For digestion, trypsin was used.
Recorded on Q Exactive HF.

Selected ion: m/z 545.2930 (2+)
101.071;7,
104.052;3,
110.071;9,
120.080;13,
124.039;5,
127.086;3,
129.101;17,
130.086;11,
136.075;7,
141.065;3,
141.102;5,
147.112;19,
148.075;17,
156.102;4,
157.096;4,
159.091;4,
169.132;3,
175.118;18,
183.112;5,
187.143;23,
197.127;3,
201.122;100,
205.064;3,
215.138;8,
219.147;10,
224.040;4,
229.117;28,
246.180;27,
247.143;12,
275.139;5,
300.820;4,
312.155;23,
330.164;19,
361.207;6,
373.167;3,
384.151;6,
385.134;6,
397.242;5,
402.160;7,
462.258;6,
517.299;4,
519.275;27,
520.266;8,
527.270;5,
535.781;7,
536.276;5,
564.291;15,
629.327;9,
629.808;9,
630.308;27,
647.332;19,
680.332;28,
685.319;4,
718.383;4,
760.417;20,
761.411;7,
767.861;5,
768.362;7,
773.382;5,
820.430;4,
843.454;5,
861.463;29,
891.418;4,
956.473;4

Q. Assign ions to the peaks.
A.
147.112,y1
246.180,y2
361.207,y3
462.258,y4
519.275,y5
647.332,y6
760.417,y7
861.463,y8
229.117,b2
330.164,b3
129.101,y1-H2O
130.086,y1-NH3
629.327,y6-H2O
630.308,y6-NH3
843.454,y8-H2O
312.155,b3-H2O
201.122,a2
187.143,LT-CO internal
197.127,LT-H2O internal
215.138,LT internal
373.167,GTDV internal
402.160,QGTD internal
101.071,Q immonium

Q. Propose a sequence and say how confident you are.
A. DLTLQGTDVK, probability 99%

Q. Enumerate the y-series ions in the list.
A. y1, y2, y3, y4, y5, y6, y7 and y8.

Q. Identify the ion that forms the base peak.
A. m/z 201.122 is due to a2, that is, the first 2 residues (DL), charge 1+, minus CO.

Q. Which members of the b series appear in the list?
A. b2 and b3.